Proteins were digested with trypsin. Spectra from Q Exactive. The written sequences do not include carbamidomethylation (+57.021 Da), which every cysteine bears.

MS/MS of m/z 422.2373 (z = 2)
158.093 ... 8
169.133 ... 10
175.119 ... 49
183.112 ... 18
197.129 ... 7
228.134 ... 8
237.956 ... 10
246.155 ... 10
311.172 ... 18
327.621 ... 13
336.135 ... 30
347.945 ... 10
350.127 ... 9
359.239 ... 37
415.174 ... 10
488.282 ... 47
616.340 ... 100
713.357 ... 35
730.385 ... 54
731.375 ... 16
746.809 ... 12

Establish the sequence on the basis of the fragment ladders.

Precursor m/z 422.2373 at 2+ works out to 842.460 Da neutral mass.

From the C-terminus, the y series, with water plus one proton (19.018) as its origin:
y1 175.119: +156.101 = R
y2 246.155: +71.036 = A
y3 359.239: +113.084 = L/I
y4 488.282: +129.043 = E
y 616.340: +128.058 = possibly Q, or A + G (order not shown)
y 730.385: +114.045 = N
Intact peptide (MH+) less the final y ion: 113.08 = L/I

Putting the steps together: LN[128.058]ELAR. This is not a full sequence. Mass does not tell L from I, so L stands for either.

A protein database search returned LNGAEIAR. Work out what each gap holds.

128.058: GA, 128.059 by calculation
The peptide's calculated mass is 842.461 Da.

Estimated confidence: 99%
Peak identities: 616.340 is y6, 730.385 is y7, 175.119 is y1, 488.282 is y4, 359.239 is y3, 713.357 is y7-NH3, 246.155 is y2, 228.134 is b2, 158.093 is y1-NH3